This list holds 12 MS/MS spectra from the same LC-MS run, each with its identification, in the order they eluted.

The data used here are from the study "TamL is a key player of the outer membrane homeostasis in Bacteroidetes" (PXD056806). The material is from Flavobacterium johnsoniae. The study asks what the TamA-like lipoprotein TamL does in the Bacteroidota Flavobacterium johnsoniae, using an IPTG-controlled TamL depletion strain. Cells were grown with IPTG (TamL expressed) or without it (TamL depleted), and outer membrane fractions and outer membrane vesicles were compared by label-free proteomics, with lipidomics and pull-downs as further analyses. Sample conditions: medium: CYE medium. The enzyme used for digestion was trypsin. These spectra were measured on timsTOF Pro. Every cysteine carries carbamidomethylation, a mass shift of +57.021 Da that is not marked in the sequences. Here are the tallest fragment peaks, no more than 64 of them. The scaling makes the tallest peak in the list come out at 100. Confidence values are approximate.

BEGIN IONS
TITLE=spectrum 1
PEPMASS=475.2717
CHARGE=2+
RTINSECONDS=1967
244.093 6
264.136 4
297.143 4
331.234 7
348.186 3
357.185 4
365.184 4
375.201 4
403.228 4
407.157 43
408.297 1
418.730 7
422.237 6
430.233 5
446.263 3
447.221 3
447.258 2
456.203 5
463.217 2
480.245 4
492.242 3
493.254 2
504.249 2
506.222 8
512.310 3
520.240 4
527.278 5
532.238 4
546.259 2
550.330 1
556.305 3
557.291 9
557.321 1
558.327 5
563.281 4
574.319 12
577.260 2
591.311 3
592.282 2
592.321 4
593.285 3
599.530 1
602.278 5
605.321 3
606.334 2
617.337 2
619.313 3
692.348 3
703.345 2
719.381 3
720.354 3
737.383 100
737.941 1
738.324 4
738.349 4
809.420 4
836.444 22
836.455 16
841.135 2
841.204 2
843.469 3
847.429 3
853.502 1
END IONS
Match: IVYQDLAK 0.99
Fragment annotation:
ion	m/z
internal QD	244.093
y3	331.234
internal YQD	407.157
y7++	418.730
y4	446.263
internal VYQD	506.222
internal YQDL	520.240
y5-H2O	556.305
y5-NH3	557.291
y5	574.319
a5	591.311
b5-NH3	602.278
b5	619.313
y6-H2O	719.381
y6-NH3	720.354
y6	737.383
y7	836.455

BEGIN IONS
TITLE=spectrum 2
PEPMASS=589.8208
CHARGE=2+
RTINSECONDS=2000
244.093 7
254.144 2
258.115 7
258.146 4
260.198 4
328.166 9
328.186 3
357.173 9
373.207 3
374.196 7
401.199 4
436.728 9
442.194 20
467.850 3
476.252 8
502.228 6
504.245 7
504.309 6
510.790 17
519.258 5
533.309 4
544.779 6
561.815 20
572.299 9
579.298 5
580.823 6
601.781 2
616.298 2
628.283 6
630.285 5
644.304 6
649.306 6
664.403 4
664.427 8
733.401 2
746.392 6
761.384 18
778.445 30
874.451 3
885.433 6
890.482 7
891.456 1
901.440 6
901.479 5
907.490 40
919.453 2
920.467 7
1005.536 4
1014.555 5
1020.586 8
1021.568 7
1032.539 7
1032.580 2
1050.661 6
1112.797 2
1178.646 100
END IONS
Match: GTLENFKEIK 0.90
Fragment annotation:
ion	m/z
y2	260.198
a4	373.207
b4	401.199
internal LENF	504.245
y8++	510.790
internal ENFK	519.258
parent-H2O++	580.823
b6-H2O	644.304
y5	664.403
y6	778.445
a8	891.456
b8-H2O	901.440
y7	907.490
b8	919.453
b9	1032.539
parent	1178.646

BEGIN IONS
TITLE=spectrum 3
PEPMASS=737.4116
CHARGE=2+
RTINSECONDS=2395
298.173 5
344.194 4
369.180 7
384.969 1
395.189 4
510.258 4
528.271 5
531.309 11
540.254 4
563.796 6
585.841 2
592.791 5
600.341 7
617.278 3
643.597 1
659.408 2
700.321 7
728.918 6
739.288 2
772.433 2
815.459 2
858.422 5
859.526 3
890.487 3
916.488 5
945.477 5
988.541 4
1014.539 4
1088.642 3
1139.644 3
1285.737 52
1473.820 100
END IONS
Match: TSPTVETVKAEIAK 0.90
Fragment annotation:
ion	m/z
internal PTV	298.173
b4-H2O	369.180
y5	531.309
y11-H2O++	585.841
y6	659.408
y8	859.526
b10	1014.539
y12	1285.737
parent	1473.820

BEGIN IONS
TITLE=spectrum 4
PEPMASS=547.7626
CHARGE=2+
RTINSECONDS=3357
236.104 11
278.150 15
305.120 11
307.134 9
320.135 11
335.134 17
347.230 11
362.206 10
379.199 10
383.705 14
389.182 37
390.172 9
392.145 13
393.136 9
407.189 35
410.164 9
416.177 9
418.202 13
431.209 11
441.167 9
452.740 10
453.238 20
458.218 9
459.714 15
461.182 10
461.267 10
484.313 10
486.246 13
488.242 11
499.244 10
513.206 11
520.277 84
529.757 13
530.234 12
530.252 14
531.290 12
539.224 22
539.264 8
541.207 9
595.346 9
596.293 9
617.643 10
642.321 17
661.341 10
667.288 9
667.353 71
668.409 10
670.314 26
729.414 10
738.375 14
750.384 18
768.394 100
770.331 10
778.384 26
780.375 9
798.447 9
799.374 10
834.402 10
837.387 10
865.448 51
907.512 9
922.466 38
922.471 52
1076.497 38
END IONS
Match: GDGPTFLEMK 0.99
Fragment annotation:
ion	m/z
y2	278.150
internal TFL	362.206
y3-H2O	389.182
y3-NH3	390.172
y3	407.189
b5-H2O	410.164
y8-H2O++	452.740
y4	520.277
y5	667.353
b7-H2O	670.314
y6-H2O	750.384
y6	768.394
b8-H2O	799.374
y7	865.448
y8	922.471

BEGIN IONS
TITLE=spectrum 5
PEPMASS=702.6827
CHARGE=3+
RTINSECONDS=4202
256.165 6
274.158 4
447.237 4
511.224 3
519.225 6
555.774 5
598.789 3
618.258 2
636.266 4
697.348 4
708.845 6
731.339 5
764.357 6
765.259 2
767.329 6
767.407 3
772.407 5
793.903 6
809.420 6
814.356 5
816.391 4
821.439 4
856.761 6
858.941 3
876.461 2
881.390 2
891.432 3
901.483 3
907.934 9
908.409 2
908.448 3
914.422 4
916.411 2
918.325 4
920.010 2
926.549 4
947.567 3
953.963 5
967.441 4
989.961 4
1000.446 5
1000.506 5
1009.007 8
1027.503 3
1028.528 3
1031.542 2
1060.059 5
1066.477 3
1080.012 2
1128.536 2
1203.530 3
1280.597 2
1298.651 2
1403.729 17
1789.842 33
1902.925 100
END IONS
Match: KYTQMDFLTTIKDMQDK 0.90
Fragment annotation:
ion	m/z
b2-H2O	274.158
b9-H2O++	555.774
y5-H2O	618.258
y5	636.266
y6	764.357
b6	767.329
y15++	907.934
b7	914.422
b8	1027.503
b9	1128.536

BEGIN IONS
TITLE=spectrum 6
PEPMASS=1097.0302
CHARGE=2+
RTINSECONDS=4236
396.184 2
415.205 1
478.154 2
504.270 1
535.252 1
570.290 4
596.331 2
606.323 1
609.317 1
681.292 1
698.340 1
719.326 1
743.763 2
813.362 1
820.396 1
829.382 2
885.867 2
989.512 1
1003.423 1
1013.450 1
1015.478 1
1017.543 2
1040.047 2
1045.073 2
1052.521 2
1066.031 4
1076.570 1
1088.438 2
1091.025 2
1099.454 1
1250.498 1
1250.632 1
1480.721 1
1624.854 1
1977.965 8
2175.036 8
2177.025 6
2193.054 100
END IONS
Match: QSPTGVQMNSIDLTDVNVM(+15.99)K 0.90
Fragment annotation:
ion	m/z
b4-H2O	396.184
b6	570.290
y5	606.323
b7	698.340
b8	829.382
b10-NH3	1013.450
y11	1250.632
y18	1977.965
parent	2193.054

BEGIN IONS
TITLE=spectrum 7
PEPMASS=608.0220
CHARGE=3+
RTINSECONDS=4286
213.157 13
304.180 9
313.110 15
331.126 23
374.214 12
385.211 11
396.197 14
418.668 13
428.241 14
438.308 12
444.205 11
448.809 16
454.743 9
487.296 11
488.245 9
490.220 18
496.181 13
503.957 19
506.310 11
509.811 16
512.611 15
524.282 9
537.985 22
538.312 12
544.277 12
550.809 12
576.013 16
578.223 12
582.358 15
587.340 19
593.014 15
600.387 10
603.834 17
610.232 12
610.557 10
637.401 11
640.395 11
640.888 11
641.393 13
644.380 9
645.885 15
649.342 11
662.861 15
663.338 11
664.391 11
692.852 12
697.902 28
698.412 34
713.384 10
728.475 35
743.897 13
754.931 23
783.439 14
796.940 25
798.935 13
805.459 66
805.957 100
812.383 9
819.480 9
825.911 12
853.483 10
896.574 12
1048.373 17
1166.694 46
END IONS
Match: VLTNDLGVNPAKLIAAGR 0.99
Fragment annotation:
ion	m/z
b2	213.157
internal TND	331.126
y4	374.214
internal LTND	444.205
y5	487.296
y6	600.387
y13++	640.395
y14++	697.902
b7	713.384
y7	728.475
y15++	754.931
y16-NH3++	796.940
y16++	805.459
y16++ 13C	805.957
y17-NH3++	853.483
y9	896.574
y12	1166.694

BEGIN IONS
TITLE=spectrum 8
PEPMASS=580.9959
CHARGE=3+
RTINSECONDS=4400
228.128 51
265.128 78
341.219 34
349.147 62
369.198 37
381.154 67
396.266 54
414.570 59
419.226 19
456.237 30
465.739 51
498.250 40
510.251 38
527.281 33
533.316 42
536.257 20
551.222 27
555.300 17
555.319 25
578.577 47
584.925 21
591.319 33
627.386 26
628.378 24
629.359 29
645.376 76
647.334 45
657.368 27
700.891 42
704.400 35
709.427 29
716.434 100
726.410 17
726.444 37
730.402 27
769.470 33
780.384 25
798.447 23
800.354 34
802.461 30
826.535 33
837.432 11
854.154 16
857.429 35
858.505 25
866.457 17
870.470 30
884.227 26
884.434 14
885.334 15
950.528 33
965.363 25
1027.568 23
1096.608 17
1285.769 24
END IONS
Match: LNLDKVAEAAALINSAK 0.90
Fragment annotation:
ion	m/z
b3	341.219
y4	419.226
b4	456.237
y6-H2O	627.386
y6-NH3	628.378
y14++	700.891
y7	716.434
y8-H2O	769.470
y9	858.505
b8-NH3	866.457
b11	1096.608
y13	1285.769

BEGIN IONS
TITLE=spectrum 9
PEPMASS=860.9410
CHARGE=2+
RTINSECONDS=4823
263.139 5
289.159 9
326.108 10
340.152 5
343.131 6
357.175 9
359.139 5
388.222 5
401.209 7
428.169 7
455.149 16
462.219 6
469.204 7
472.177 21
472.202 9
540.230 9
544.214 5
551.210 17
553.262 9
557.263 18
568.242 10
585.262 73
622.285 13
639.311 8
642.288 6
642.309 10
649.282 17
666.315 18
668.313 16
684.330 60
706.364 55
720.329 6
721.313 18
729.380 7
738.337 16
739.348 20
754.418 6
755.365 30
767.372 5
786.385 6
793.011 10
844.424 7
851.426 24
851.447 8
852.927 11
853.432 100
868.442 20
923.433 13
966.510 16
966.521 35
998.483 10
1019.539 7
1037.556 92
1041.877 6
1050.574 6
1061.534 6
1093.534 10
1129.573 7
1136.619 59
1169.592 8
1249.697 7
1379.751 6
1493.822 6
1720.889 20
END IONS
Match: NNNELVAIFGNFVNR 0.99
Fragment annotation:
ion	m/z
y2	289.159
b3-NH3	326.108
b3	343.131
internal NEL	357.175
b4-NH3	455.149
b4	472.177
a5	557.263
b5-NH3	568.242
b5	585.262
b6-H2O	666.315
b6	684.330
y6	706.364
b7-NH3	738.337
b7	755.365
b8-NH3	851.426
y7	853.432
b8	868.442
y8	966.521
b9-NH3	998.483
y9	1037.556
y10	1136.619
y11	1249.697

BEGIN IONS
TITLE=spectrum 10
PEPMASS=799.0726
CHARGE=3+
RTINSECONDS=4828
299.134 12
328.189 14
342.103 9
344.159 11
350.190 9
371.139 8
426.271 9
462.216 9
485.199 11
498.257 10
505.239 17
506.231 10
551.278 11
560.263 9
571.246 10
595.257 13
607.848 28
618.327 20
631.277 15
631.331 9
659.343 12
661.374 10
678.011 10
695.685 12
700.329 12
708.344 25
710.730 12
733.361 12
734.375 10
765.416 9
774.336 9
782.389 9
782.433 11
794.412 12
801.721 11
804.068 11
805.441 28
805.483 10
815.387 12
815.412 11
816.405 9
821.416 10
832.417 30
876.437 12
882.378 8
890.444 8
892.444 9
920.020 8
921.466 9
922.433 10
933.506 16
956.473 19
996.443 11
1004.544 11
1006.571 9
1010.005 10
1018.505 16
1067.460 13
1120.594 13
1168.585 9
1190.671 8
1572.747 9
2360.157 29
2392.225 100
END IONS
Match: YNQVIDVWTSANAQLTELAMK 0.90
Fragment annotation:
ion	m/z
internal VID	328.189
internal SANA	344.159
b4	505.239
y10-NH3++	551.278
b5	618.327
b6	733.361
y14++	782.389
y7	805.441
b7-NH3	815.387
b7	832.417
y8	933.506
y9	1004.544
b8	1018.505
b14-H2O	1572.747

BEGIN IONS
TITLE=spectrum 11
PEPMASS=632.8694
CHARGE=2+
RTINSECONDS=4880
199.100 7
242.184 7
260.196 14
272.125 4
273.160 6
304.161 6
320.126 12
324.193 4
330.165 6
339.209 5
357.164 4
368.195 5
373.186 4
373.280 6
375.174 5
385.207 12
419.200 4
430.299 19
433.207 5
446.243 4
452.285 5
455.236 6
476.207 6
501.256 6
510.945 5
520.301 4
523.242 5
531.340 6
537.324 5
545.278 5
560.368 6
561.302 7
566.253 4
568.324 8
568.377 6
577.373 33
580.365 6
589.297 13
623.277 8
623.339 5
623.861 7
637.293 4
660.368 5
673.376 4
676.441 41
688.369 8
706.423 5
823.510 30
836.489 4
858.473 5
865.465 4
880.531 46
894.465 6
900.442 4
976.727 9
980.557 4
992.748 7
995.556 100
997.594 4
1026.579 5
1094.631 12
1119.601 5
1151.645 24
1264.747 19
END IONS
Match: LGVDGFVFGILK 0.99
Fragment annotation:
ion	m/z
a3	242.184
y2	260.196
internal GVD	272.125
internal DGF	320.126
y3	373.280
b4	385.207
y4	430.299
a6	561.302
y5	577.373
b6	589.297
parent-H2O++	623.861
a7	660.368
y6	676.441
b7	688.369
y7	823.510
y8	880.531
y9	995.556
y10	1094.631
y11	1151.645

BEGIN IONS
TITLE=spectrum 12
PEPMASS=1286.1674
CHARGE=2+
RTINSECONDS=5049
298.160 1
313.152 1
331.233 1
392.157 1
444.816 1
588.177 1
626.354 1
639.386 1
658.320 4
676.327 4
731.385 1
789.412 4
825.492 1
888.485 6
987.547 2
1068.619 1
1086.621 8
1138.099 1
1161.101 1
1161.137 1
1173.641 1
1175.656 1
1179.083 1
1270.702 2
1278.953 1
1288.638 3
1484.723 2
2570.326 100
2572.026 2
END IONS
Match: YSPNTIIVVVSNPMDTMTYLALK via the M+1 peak 0.90
Fragment annotation:
ion	m/z
internal PNT	313.152
y3	331.233
b6-H2O	658.320
b6	676.327
b7	789.412
b8	888.485
b9	987.547
b10-H2O	1068.619
b10	1086.621
b11	1173.641
y13	1484.723
parent	2570.326